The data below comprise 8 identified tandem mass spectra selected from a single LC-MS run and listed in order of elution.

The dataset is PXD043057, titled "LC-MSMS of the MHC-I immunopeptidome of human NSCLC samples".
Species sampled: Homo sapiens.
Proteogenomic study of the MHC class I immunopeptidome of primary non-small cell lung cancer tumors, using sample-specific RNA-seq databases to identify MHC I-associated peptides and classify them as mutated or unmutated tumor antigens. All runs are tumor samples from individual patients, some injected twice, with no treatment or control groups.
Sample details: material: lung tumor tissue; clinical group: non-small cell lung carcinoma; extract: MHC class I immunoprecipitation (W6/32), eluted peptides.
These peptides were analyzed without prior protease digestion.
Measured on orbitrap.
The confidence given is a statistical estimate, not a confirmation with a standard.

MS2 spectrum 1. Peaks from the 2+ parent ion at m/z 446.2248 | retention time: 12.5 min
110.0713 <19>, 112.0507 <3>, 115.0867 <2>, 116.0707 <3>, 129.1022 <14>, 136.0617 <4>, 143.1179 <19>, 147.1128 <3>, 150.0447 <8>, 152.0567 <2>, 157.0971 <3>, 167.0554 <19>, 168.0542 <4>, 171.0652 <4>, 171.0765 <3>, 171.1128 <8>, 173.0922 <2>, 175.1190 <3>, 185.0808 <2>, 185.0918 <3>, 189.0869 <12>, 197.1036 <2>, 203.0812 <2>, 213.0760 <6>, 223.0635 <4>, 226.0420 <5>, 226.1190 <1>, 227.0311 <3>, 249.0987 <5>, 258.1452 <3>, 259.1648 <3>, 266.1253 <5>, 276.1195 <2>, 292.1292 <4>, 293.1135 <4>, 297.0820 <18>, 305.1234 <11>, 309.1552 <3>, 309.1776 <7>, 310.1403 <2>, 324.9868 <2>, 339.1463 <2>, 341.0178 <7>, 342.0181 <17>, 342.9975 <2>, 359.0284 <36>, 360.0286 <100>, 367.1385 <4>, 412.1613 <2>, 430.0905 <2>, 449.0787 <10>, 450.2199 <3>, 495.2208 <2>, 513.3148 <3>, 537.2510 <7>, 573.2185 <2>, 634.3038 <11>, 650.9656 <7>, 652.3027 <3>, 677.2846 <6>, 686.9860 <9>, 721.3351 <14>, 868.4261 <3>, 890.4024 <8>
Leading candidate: AVSPSSSEK
Probability correct: 90%
Other contenders: none
PTMs: none; Calculated mass: 890.4345 Da; Share of listed intensity explained: 17%
Assignments: 143.12 [a2] | 721.34 [y7] | 129.10 [y1-18] | 634.30 [y6] | 171.11 [b2] | 537.25 [y5] | 147.11 [y1] | 450.22 [y4] | 258.15 [b3]

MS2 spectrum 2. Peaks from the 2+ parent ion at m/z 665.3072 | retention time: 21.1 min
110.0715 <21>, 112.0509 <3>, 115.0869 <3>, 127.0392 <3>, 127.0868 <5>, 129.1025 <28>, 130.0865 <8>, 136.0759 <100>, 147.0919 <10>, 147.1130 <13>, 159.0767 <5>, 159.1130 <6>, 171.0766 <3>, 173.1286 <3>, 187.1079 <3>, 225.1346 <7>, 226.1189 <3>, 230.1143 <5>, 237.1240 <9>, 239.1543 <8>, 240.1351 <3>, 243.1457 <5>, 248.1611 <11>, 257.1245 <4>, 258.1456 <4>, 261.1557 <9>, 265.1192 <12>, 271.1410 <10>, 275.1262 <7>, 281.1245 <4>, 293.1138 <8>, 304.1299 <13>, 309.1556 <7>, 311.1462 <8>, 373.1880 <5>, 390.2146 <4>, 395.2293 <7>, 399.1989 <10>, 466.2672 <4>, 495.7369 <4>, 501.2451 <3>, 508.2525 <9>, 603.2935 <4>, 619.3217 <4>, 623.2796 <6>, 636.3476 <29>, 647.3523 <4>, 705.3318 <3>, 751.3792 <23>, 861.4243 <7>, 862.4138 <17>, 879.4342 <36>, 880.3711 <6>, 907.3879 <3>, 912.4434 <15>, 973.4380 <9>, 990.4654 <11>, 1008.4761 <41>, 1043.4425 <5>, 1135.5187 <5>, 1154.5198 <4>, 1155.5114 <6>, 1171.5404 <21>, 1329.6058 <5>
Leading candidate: GTYEQDGRFEK
Probability correct: 99%
Other contenders: none
PTMs: none; Calculated mass: 1328.5997 Da; Share of listed intensity explained: 61%
Assignments: 136.08 [Y immonium] | 1008.48 [y8] | 879.43 [y7] | 636.35 [y5] | 129.10 [y1-18] | 751.38 [y6] | 1171.54 [y9] | 862.41 [y7-17] | 147.11 [y1] | 304.13 [b3-18] | 265.12 [internal TY] | 990.47 [y8-18] | 237.12 [internal TY-28] | 130.09 [y1-17] | 293.11 [internal YE] | 861.42 [y7-18] | 159.08 [b2] | 1329.61 [precursor] | 619.32 [y5-17] | 1154.52 [y9-17] | 258.15 [y2-18] | 495.74 [y8-18^2+] | 907.39 [b8]

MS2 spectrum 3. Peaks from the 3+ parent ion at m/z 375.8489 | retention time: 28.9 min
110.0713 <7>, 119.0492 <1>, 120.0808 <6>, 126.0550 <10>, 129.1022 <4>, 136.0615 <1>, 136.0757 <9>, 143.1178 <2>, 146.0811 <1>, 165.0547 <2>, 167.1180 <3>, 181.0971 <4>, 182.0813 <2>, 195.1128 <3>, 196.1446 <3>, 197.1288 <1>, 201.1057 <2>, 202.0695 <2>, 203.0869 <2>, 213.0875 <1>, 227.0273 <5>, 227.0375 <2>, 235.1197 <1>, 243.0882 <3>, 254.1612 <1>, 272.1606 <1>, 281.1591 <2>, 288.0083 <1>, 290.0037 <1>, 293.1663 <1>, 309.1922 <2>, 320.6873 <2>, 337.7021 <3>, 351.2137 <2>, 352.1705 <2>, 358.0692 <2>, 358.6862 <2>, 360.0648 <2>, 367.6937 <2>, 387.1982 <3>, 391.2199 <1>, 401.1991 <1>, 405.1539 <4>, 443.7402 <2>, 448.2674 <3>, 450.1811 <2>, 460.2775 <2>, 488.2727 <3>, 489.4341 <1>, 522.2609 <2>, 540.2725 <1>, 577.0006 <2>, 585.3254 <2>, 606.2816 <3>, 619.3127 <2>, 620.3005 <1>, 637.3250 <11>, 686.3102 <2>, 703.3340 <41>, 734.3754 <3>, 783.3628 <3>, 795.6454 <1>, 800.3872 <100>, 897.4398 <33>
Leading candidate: MPPPPRHMY
Probability correct: 99%
Other contenders: none
PTMs: none; Calculated mass: 1124.5259 Da; Share of listed intensity explained: 69%
Assignments: 800.39 [y6] | 703.33 [y5] | 897.44 [y7] | 136.08 [Y immonium] | 110.07 [H immonium] | 606.28 [y4] | 783.36 [y6-17] | 448.27 [internal PPPR] | 167.12 [internal PP-28] | 195.11 [internal PP] | 488.27 [internal PPRH] | 585.33 [internal PPPRH] | 182.08 [y1] | 201.11 [a2] | 686.31 [y5-17] | 351.21 [internal PPR] | 450.18 [y3] | 352.17 [y5^2+] | 619.31 [internal PPRHM] | 522.26 [internal PRHM] | 254.16 [internal PR] | 391.22 [internal PRH]

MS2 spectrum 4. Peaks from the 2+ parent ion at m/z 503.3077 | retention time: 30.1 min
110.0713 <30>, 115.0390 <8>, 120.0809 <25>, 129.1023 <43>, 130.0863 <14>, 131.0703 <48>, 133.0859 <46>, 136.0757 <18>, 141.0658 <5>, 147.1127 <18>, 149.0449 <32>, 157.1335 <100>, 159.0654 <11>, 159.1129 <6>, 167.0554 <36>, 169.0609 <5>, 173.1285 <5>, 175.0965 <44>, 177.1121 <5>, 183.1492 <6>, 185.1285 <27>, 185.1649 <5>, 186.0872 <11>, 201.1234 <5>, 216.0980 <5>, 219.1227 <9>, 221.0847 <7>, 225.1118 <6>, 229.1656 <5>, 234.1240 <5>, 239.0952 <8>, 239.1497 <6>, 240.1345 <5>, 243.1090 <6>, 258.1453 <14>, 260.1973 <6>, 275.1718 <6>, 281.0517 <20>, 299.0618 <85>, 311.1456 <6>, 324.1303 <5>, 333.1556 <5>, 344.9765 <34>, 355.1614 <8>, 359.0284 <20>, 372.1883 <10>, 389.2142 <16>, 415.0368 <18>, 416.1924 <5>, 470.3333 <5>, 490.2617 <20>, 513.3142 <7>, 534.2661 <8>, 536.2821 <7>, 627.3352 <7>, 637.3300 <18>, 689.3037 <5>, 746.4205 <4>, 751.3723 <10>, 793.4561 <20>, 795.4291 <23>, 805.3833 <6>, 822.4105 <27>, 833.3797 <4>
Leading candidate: VIHGEPIIK
Probability correct: 85%
Other contenders: none
PTMs: none; Calculated mass: 1004.6019 Da; Share of listed intensity explained: 15%
Assignments: 129.10 [y1-18] | 110.07 [H immonium] | 793.46 [y7] | 147.11 [y1] | 130.09 [y1-17] | 536.28 [b5] | 260.20 [y2] | 185.16 [a2] | 470.33 [y4] | 746.42 [b7]

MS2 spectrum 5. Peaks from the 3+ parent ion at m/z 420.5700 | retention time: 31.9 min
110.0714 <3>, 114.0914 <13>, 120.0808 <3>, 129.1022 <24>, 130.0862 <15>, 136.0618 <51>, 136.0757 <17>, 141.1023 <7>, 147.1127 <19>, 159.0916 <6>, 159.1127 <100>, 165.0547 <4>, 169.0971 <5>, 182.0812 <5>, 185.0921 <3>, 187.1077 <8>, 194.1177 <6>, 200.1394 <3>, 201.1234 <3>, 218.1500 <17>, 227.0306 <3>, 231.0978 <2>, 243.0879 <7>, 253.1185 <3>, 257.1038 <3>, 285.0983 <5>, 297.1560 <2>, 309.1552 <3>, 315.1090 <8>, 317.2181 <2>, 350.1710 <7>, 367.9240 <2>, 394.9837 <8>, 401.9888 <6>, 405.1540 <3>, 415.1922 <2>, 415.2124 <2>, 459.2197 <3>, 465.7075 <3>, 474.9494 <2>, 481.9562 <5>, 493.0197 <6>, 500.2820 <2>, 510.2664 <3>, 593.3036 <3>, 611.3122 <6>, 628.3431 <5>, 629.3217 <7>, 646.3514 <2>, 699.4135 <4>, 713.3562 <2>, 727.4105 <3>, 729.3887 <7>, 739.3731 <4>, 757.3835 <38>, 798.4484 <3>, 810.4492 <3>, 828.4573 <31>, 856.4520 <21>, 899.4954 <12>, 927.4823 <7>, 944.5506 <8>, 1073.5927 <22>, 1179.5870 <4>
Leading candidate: SVEERITQVAK
Probability correct: 99%
Other contenders: none
PTMs: none; Calculated mass: 1258.6881 Da; Share of listed intensity explained: 39%
Assignments: 159.11 [y3^2+] | 129.10 [y1-18] | 1073.59 [y9] | 147.11 [y1] | 218.15 [y2] | 130.09 [y1-17] | 944.55 [y8] | 187.11 [b2] | 169.10 [b2-18] | 201.12 [y2-17] | 200.14 [y2-18] | 317.22 [y3] | 415.19 [internal EER] | 500.28 [internal ERIT]

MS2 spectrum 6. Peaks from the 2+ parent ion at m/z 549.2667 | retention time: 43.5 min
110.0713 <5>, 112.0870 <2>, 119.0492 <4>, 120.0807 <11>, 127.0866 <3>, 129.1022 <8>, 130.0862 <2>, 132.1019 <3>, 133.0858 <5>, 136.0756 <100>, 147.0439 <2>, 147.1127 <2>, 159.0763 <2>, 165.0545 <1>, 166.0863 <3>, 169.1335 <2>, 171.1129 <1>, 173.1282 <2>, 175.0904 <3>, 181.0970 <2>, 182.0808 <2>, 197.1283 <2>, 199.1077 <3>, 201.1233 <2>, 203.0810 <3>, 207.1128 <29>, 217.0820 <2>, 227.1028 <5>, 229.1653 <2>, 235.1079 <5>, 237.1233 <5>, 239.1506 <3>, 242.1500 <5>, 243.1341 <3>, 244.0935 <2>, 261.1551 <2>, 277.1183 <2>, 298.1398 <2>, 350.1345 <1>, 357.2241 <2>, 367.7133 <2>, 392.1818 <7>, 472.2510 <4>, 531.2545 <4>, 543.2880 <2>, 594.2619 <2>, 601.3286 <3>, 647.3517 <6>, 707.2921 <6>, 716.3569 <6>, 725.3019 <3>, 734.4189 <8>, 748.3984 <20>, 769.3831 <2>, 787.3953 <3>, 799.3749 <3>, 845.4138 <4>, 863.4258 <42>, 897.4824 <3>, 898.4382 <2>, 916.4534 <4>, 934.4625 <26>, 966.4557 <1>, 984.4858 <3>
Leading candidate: YADTVRPEF
Probability correct: 99%
Other contenders: none
PTMs: none; Calculated mass: 1096.5189 Da; Share of listed intensity explained: 70%
Assignments: 136.08 [Y immonium] | 863.43 [y7] | 207.11 [a2] | 934.46 [y8] | 748.40 [y6] | 120.08 [F immonium] | 392.18 [y3] | 647.35 [y5] | 235.11 [b2] | 227.10 [internal PE] | 531.25 [y4-17] | 472.25 [internal DTVR] | 916.45 [y8-18] | 845.41 [y7-18] | 199.11 [internal PE-28] | 166.09 [y1] | 173.13 [internal TV-28] | 357.22 [internal TVR] | 277.12 [y2-18] | 201.12 [internal TV] | 217.08 [internal DT] | 112.09 [R-17 immonium] | 350.13 [b3]

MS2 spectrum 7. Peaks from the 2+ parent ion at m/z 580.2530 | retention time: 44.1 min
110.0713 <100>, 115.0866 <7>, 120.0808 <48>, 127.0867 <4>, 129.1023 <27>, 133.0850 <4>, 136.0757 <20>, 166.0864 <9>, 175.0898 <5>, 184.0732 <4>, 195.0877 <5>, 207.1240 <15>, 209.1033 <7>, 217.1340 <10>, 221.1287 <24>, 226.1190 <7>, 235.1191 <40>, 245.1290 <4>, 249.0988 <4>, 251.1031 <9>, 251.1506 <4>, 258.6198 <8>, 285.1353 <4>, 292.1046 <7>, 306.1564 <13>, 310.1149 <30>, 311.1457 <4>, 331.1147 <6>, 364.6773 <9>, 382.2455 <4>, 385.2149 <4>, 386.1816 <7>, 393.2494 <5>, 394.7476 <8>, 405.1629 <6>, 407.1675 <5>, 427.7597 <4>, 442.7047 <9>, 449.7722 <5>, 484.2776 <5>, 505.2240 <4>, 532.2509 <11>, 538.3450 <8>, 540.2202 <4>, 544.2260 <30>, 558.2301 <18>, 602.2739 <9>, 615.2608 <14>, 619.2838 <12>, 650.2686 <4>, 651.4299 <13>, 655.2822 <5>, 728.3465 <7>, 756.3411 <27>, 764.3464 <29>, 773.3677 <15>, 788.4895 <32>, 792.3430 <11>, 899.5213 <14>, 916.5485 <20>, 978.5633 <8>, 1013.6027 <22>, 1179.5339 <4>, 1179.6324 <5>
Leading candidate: TFHGDPHAMF
Probability correct: 99%
Other contenders: none
PTMs: none; Calculated mass: 1158.4917 Da; Share of listed intensity explained: 38%
Assignments: 110.07 [H immonium] | 120.08 [F immonium] | 310.11 [internal HGD] | 764.35 [a7] | 221.13 [a2] | 558.23 [b5] | 306.16 [internal PHA] | 792.34 [b7] | 166.09 [y1] | 602.27 [y5] | 386.18 [b3] | 407.17 [internal HGDP] | 655.28 [b6] | 505.22 [y4] | 540.22 [b5-18]
Likely co-fragmented peptide: FPQHLRHLL (2+, m/z 580.84): 245.13 [b2] | 382.25 [y3] | 538.35 [y4] | 651.43 [y5] | 788.49 [y6] | 916.55 [y7] | 1013.60 [y8]

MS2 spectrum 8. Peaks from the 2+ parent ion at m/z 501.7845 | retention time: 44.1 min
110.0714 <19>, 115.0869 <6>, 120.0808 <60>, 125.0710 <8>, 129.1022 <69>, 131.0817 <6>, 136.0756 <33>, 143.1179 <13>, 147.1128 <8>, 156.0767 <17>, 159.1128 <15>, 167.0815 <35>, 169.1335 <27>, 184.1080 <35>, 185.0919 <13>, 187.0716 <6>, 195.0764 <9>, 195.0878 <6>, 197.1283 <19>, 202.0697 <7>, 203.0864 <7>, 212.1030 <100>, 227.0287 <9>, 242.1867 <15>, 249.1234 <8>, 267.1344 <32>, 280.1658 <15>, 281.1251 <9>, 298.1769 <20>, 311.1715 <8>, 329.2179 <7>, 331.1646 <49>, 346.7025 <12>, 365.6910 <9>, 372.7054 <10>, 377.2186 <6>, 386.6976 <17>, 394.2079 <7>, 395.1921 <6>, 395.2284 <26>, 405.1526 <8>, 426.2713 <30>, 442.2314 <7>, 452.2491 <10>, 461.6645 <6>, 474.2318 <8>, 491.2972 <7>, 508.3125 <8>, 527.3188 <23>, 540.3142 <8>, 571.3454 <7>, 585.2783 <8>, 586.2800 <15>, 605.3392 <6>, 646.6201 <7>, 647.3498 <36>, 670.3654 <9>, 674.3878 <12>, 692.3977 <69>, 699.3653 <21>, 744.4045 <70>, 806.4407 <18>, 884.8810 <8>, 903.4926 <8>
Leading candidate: VPNPSLKTF
Probability correct: 99%
Other contenders: none
PTMs: none; Calculated mass: 1001.5546 Da; Share of listed intensity explained: 34%
Assignments: 692.40 [y6] | 120.08 [F immonium] | 267.13 [y2] | 426.27 [internal PSLK] | 169.13 [a2] | 395.23 [y3] | 527.32 [internal PSLKT] | 298.18 [y5^2+] | 197.13 [b2] | 806.44 [y7] | 674.39 [y6-18] | 346.70 [y6^2+] | 452.25 [y8^2+] | 311.17 [b3] | 249.12 [y2-18] | 508.31 [y4] | 903.49 [y8] | 329.22 [internal SLK] | 377.22 [y3-18]